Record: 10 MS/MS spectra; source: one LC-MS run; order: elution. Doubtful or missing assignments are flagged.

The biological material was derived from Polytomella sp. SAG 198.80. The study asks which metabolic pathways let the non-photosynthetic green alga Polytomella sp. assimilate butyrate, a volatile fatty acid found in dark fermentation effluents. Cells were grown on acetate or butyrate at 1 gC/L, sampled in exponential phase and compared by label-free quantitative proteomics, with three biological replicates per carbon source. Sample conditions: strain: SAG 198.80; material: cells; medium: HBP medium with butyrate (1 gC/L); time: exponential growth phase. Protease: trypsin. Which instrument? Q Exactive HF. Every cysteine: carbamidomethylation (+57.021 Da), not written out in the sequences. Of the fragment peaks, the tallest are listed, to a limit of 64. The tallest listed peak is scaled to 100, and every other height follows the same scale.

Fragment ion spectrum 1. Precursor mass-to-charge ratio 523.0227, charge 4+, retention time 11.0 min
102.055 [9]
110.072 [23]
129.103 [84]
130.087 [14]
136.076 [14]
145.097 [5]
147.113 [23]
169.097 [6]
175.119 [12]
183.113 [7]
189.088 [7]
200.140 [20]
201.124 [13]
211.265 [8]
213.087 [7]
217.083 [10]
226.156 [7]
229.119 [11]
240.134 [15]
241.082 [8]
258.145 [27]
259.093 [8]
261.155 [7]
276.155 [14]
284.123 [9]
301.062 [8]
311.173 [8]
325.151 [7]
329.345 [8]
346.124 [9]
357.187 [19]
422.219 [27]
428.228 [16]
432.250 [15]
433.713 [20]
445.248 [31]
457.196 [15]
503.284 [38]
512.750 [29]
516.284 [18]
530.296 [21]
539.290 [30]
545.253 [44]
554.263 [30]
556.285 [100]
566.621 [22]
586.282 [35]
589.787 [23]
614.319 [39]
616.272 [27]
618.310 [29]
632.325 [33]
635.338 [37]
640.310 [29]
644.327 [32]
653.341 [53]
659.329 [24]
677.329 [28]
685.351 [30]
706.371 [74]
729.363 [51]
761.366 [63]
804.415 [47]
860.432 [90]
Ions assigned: no assignments
Peptide candidates: no reliable match
Measured neutral mass: 2088.062 Da

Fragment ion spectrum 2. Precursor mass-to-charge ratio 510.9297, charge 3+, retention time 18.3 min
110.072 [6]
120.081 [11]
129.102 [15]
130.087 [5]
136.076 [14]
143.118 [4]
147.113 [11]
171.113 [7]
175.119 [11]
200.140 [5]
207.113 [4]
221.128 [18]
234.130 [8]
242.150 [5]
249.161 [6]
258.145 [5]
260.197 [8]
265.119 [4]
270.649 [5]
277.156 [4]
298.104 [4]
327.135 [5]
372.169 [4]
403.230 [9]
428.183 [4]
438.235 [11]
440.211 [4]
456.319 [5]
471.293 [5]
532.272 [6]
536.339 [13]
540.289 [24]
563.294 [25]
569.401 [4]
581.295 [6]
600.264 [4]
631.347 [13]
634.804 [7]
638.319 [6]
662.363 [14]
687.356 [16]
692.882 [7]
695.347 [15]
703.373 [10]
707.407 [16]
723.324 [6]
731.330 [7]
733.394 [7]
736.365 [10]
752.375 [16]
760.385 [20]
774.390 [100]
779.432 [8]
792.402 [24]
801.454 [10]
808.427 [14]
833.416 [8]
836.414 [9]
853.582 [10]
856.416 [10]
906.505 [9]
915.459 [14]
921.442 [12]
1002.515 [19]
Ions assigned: no assignments
Peptide candidates: unassigned
Measured neutral mass: 1529.767 Da

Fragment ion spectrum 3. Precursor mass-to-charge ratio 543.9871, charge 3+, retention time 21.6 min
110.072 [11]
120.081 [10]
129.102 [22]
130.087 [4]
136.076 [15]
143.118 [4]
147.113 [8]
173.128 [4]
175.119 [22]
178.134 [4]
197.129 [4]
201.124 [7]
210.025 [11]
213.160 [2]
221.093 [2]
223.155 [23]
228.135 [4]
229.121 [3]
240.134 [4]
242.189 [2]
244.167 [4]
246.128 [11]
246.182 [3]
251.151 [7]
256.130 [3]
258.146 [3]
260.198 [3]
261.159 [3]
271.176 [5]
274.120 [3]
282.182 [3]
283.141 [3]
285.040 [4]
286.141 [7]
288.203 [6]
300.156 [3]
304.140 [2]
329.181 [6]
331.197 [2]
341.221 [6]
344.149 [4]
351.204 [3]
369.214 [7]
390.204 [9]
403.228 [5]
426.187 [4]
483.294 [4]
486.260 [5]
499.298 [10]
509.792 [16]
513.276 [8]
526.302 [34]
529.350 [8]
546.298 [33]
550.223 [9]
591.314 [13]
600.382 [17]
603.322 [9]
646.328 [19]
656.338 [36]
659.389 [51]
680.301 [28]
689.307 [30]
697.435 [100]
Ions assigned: no assignments
Peptide candidates: unidentified
Measured neutral mass: 1628.939 Da

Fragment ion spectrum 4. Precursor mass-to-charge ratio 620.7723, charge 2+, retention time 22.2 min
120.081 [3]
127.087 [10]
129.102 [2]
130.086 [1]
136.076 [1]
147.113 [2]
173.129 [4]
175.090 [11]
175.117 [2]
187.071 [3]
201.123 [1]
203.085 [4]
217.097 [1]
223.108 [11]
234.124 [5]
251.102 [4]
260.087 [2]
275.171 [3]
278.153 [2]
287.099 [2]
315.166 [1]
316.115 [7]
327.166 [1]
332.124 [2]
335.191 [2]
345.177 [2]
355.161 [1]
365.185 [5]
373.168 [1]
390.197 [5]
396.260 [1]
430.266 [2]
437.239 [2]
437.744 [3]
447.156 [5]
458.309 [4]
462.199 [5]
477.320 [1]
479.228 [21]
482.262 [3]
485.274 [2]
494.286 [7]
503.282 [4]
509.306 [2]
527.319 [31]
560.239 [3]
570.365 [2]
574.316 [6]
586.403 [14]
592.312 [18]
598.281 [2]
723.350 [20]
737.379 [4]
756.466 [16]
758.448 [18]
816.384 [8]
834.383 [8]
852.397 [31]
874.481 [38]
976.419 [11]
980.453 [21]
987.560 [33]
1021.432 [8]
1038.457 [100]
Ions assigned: no assignments
Peptide candidates: no reliable match
Measured neutral mass: 1239.530 Da

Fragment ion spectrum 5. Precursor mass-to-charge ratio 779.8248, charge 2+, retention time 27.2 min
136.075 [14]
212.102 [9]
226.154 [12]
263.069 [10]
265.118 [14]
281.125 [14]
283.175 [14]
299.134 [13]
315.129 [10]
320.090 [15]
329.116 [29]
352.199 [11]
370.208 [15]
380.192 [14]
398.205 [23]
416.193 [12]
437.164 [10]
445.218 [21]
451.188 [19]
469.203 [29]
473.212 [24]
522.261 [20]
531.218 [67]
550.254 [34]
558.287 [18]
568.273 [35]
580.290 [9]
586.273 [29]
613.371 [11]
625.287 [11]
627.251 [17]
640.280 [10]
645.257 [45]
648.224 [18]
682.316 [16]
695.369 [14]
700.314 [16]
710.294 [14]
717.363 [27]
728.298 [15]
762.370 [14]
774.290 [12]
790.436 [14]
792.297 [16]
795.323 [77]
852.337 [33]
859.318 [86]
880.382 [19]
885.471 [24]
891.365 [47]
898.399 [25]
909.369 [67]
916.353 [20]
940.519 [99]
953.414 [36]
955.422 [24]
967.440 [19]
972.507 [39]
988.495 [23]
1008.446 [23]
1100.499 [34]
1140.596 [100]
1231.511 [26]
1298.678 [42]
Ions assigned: 136.075: Y immonium; 315.129: b(4)-H2O; 329.116: y(2); 437.164: y(4)-CH4SO; 469.203: b(6)-H2O; 568.273: b(7)-H2O; 586.273: b(7); 625.287: b(8)-H2O; 648.224: y(5); 682.316: b(9)-H2O; 700.314: b(9); 795.323: y(8)-CH4SO; 852.337: y(9)-CH4SO; 859.318: y(8); 916.353: y(9)
Peptide candidates:
- STSGPGVGGPGGFGDM(+15.99)Y (prob. 80%)
Measured neutral mass: 1557.635 Da

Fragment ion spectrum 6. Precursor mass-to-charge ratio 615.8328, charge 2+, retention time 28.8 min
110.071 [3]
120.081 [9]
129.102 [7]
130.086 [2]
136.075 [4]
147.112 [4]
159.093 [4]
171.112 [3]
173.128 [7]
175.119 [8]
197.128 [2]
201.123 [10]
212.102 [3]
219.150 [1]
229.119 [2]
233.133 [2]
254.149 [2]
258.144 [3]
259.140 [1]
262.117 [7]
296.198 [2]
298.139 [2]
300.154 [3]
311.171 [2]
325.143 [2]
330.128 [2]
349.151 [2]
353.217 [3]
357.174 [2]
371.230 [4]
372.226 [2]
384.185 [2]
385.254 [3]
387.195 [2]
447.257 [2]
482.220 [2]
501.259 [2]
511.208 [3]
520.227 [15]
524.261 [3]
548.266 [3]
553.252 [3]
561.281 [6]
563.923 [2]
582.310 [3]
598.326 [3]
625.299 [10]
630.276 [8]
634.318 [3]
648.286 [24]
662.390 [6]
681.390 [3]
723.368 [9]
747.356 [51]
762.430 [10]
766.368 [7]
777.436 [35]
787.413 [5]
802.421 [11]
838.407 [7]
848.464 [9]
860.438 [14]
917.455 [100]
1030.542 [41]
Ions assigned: 171.112: internal-IG; 173.128: a(2); 175.119: y(1); 201.123: b(2); 296.198: b(3)-H2O; 353.217: b(4)-H2O; 371.230: b(4); 520.227: y(5); 648.286: y(6); 747.356: y(7); 860.438: y(8); 917.455: y(9); 1030.542: y(10)
Peptide candidates:
- SIIGLVQGGACR (prob. 98%)
PTMs: only the fixed ones
Error: -3.2 ppm
Protein match: Uncharacterized protein (PPAR00522_LOCUS756, A0A7S0UQN2)
Measured neutral mass: 1229.651 Da

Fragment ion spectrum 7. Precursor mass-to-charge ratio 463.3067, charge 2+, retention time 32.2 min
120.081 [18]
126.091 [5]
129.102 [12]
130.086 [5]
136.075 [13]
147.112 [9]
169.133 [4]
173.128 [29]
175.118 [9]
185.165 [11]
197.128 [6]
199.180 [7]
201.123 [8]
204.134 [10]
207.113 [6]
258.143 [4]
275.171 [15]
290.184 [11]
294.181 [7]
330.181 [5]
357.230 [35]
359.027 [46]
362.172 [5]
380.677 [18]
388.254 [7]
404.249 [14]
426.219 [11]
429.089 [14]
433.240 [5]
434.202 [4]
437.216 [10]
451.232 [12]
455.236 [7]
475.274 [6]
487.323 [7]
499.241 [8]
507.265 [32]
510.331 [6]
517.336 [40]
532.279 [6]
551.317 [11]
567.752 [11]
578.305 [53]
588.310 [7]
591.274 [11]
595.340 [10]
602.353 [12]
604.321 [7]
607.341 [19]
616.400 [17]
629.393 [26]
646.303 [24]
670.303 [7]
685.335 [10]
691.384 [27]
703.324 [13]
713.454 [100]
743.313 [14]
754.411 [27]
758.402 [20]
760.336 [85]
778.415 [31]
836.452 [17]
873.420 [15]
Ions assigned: no assignments
Peptide candidates: no confident match
Measured neutral mass: 924.599 Da

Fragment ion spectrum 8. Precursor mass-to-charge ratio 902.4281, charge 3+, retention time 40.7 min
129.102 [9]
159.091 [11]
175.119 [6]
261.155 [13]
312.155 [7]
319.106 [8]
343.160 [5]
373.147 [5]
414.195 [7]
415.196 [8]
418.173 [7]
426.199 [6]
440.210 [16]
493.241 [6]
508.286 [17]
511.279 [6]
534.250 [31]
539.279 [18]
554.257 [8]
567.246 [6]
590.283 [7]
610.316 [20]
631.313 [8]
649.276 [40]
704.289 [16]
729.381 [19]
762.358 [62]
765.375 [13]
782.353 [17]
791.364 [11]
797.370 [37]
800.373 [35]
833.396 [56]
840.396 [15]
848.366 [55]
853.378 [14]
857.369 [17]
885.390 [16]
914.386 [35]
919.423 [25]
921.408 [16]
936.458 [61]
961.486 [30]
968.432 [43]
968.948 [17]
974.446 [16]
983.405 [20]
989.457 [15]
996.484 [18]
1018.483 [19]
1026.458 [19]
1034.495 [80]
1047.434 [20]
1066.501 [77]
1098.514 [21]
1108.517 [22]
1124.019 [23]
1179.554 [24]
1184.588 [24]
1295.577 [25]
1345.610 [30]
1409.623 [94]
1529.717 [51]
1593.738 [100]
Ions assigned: no assignments
Peptide candidates: no reliable match
Measured neutral mass: 2704.262 Da

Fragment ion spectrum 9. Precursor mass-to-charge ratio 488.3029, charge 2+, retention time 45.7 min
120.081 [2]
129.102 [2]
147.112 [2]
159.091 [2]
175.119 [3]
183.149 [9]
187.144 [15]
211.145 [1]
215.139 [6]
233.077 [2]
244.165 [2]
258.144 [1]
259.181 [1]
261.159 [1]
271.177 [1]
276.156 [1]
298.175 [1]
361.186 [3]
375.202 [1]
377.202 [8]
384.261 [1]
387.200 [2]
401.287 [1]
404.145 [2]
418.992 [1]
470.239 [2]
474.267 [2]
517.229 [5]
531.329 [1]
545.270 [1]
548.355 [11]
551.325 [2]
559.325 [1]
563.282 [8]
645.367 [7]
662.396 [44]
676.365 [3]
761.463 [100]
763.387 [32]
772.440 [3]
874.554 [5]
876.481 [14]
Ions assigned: no assignments
Peptide candidates: no peptide assigned
Measured neutral mass: 974.591 Da

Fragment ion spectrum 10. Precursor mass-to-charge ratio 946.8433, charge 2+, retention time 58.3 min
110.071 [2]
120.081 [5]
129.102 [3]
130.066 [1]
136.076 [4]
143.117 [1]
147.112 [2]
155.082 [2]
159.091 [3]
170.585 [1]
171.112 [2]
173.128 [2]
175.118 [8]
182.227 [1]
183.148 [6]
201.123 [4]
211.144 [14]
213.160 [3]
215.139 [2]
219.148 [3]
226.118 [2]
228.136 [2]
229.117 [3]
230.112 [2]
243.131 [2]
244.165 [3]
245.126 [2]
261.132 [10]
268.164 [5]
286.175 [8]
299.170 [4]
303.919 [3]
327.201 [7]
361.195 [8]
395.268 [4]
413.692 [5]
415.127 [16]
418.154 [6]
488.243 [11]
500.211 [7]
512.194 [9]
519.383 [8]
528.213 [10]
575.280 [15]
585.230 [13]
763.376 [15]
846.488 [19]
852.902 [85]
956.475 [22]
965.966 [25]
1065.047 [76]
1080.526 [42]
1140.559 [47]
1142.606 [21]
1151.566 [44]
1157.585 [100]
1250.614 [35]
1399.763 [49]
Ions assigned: no assignments
Peptide candidates: not identified
Measured neutral mass: 1891.672 Da